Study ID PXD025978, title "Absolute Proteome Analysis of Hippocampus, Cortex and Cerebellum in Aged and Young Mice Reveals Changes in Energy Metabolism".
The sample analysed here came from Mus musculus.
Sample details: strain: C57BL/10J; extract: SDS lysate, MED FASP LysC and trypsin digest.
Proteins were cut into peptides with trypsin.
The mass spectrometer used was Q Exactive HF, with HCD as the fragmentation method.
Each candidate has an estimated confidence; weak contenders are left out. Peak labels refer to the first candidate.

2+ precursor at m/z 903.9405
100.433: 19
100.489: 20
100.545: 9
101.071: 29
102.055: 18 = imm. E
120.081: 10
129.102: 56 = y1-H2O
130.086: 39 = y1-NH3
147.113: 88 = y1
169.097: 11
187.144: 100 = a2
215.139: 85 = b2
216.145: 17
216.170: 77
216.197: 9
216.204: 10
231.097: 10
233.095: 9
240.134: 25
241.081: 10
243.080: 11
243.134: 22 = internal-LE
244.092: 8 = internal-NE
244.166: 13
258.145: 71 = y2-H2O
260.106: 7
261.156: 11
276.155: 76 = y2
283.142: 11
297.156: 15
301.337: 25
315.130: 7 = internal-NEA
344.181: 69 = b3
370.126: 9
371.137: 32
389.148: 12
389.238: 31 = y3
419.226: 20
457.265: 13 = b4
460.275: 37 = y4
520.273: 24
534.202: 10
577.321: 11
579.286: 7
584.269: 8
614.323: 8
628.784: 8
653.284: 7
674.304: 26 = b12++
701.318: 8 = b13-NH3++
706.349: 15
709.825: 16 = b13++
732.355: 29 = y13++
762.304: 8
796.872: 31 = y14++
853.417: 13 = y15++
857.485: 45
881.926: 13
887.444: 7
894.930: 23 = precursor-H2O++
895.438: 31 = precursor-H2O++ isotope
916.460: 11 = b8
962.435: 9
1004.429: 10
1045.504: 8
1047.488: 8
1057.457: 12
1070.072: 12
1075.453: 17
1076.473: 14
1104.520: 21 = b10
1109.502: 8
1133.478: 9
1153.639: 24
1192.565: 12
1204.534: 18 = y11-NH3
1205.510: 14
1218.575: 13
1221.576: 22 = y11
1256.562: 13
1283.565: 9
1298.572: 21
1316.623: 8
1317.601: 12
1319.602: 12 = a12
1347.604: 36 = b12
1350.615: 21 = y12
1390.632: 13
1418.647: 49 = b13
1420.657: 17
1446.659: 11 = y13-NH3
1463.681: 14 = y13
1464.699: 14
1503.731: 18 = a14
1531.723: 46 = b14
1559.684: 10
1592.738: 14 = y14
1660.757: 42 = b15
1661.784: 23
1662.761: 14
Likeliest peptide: TLEIEACRGMNEALEK (99%)
PTMs: none
Molecular formula: C74H127N21O27S2
Calculated mass: 1805.8652 Da
Error: +0.7 ppm
Cleavages seen: 11 of 15
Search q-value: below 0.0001
Protein: Neurofilament light polypeptide (Nefl, P08551)
Location: 317-332
Precursor neutral mass: 1805.866 Da
Order taken from the database: A6-R8, G9-M10, N11-E12